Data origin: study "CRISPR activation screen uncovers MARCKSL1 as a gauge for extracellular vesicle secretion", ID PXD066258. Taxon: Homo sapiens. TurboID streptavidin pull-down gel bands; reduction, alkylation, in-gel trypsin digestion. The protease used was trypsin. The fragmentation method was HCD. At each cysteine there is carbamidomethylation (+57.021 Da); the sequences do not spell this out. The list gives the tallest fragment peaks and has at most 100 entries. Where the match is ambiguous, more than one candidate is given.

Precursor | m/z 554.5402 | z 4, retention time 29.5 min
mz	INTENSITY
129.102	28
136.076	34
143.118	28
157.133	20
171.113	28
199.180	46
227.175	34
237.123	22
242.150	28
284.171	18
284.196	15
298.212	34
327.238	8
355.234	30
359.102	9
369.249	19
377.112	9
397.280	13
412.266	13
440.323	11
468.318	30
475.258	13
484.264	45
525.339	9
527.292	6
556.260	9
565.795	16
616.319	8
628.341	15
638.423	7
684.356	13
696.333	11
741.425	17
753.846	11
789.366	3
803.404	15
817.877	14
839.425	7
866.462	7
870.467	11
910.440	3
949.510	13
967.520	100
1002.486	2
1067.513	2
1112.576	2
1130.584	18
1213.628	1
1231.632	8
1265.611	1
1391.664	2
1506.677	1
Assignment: LLAVAIGADCTYPELTDKHK
Estimated probability: 0.99
Elemental formula: C98H159N25O31S
Calculated mass: 2214.1355 Da
Mass error: -1.7 ppm
Matched intensity: 87%
Source protein: Exosome complex exonuclease RRP44 (DIS3, Q9Y2L1)
Organism: Homo sapiens
Neutral mass: 2214.132 Da
Explained peaks:
y2 284.171
y3 412.266
y4 527.292
y5 628.341
y6 741.425
y7 870.467
y8 967.520
y8++ 484.264
y9 1130.584
y9++ 565.795
y10 1231.632
y10++ 616.319
y11 1391.664
y11++ 696.333
y12 1506.677
y12++ 753.846
y13++ 789.366
y14++ 817.877
b2 227.175
b3 298.212
b4 397.280
b5 468.318
b7 638.423
y1-H2O 129.102
y8-H2O 949.510
y8-H2O++ 475.258
y9-H2O 1112.576
y10-H2O 1213.628
a2 199.180
a5 440.323
internal-AV-CO 143.118
internal-AV 171.113
internal-AVA 242.150
internal-LAV 284.196
internal-LAVA 355.234
internal-DCT-H2O 359.102
internal-DCT 377.112
internal-PELTD 556.260
internal-PELTDK 684.356
Imm-Y 136.076